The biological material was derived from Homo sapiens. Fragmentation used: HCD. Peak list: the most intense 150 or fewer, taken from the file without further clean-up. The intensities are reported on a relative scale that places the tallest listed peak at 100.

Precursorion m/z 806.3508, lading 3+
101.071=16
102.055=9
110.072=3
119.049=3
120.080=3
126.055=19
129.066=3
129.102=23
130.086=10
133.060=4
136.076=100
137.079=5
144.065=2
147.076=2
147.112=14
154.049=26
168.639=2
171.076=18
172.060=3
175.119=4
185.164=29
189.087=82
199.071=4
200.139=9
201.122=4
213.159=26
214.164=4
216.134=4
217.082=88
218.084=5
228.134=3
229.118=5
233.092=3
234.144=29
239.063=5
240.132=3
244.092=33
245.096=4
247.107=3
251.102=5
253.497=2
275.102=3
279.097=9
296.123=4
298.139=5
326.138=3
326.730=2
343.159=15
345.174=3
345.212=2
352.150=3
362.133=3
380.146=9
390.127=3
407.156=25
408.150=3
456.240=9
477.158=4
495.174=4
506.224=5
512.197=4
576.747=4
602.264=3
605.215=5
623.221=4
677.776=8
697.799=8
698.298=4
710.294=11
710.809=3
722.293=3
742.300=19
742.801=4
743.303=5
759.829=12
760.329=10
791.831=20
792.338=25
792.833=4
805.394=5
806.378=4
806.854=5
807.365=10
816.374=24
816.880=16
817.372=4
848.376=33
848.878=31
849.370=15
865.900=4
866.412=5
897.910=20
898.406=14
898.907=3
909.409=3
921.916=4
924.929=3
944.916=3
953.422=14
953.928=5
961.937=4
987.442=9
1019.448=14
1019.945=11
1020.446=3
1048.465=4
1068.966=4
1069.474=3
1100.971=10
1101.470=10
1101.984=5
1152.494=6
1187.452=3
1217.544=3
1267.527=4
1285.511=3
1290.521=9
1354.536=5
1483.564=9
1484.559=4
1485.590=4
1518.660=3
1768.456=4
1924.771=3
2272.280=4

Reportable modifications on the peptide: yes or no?
Yes, this peptide carries oxidation on M16.

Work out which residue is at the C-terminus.
Lysine (K)

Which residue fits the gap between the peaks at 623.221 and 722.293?
Gap of 99.072 observed, consistent with residue mass 99.068 for valine (V).

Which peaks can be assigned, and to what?
101.071 → Imm-Q
102.055 → Imm-E
129.102 → y1-H2O
130.086 → y1-NH3
136.076 → Imm-Y
137.079 → Imm-Y isotope
147.112 → y1
185.164 → internal VL-CO
189.087 → a2
199.071 → b2-H2O
200.139 → internal QV-CO
201.122 → internal VE-CO
213.159 → internal VL
214.164 → internal VL isotope
216.134 → y2-H2O
217.082 → b2
218.084 → b2 isotope
228.134 → internal QV
229.118 → internal VE
234.144 → y2
244.092 → internal DQ
245.096 → internal DQ isotope
251.102 → internal YD-CO
279.097 → internal YD
343.159 → internal DQV
345.174 → y3-H2O
352.150 → a3
362.133 → b3-H2O
380.146 → b3
407.156 → internal YDQ
456.240 → internal DQVL
477.158 → b4-H2O
495.174 → b4
506.224 → internal YDQV
576.747 → y9++
605.215 → b5-H2O
623.221 → b5
677.776 → y11++
722.293 → b6
742.300 → y12++
742.801 → y12++ isotope
743.303 → y12++ 2nd isotope
759.829 → y13-CH4SO++
760.329 → y13-CH4SO++ isotope
791.831 → y13++
792.338 → y13++ isotope
792.833 → y13++ 2nd isotope
816.374 → y14-CH4SO++
816.880 → y14-CH4SO++ isotope
848.376 → y14++
848.878 → y14++ isotope
897.910 → y15++
898.406 → y15++ isotope
898.907 → y15++ 2nd isotope
909.409 → y7
953.422 → y16-NH3++
953.928 → y16-NH3++ isotope
961.937 → y16++
1019.448 → y17++
1019.945 → y17++ isotope
1020.446 → y17++ 2nd isotope
1100.971 → y18++
1101.470 → y18++ isotope
1152.494 → y9
1267.527 → y10
1354.536 → y11
1483.564 → y12
1484.559 → y12 isotope
1518.660 → y13-CH4SO

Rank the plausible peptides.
{"SEYDQVLVESDNENRM(+15.99)EESK": "99%"}

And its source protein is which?
Guanine nucleotide-binding protein subunit alpha-11 (GNA11, P29992), residues 233 to 252; the same sequence is also encoded elsewhere (other genes: 1).